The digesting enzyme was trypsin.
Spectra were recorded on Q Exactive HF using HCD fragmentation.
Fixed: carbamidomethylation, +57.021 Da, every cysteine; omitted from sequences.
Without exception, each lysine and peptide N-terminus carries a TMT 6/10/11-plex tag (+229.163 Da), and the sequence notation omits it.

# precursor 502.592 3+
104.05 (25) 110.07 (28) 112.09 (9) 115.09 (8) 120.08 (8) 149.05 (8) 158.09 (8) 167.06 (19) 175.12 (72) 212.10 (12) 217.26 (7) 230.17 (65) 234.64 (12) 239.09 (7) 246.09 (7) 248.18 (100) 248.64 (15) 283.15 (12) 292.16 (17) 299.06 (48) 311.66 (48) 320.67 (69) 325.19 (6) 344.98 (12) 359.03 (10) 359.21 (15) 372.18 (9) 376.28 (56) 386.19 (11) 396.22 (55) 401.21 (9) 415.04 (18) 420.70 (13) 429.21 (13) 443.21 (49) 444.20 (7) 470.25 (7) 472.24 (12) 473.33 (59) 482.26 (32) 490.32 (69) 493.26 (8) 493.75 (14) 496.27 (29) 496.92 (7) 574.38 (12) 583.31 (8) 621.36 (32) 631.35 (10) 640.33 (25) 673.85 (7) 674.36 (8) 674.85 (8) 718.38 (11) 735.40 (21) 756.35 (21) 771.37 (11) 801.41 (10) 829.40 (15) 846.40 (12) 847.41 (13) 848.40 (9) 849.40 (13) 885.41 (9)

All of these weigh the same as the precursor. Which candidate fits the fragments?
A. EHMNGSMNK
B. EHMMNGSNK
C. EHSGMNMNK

C = EHSGMNMNK.

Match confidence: 99%
Peak annotations:
M immonium: 104.05
H immonium: 110.07
cleaved tag: 230.17
int MN: 246.09
b_2^2+: 248.64
b_3-H2O^2+: 283.15
b_3^2+: 292.16
b_4-H2O^2+: 311.66
b_4^2+: 320.67
b_1: 359.21
y_1: 376.28
b_5^2+: 386.19
b_6^2+: 443.21
y_2: 490.32
b_2: 496.27
prec-NH3^3+: 496.92
b_3: 583.31
y_3: 621.36
b_4: 640.33
y_4-NH3: 718.38
y_4: 735.40
b_5: 771.37
b_6: 885.41